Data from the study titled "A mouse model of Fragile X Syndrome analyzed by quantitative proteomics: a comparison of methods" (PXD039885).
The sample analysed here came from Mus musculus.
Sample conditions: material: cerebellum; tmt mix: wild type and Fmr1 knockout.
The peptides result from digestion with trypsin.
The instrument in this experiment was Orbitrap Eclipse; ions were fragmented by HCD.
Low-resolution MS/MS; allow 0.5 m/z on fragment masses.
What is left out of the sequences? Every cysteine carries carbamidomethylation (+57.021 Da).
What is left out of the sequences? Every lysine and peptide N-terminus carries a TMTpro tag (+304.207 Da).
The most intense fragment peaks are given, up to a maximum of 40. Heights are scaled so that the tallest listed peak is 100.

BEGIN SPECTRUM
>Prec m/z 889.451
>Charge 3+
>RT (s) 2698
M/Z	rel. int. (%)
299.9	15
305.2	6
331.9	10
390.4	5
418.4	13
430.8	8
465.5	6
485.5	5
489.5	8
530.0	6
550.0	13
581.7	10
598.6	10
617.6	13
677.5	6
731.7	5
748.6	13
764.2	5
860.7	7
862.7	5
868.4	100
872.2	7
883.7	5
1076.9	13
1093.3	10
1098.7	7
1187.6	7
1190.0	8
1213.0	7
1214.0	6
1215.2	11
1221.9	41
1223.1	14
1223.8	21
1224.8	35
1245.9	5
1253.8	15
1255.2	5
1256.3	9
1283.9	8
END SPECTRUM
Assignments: y5^2 at 331.9, a1 at 390.4, b1 at 418.4, b2 at 489.5, y10^2 at 581.7, b3 at 617.6, b4 at 731.7, p-H2O^3 at 883.7, b17^2 or b7 at 1076.9, b8 at 1190.0
Leading candidate: IAQNESELISDEAQGDM(+15.99)ALRR
Certainty: 90%
Chemical formula: C103[13C]7H185N31[15N]2O41S; Intensity explained: 18%; Protein match: Unconventional myosin-VI (Myo6, Q64331); Position in protein: 1016-1036; Species: Mus musculus; Observed mass: 2665.331 Da; Residues the ladder does not order: E5-L8, I9-D11, E12-D16, M17-R21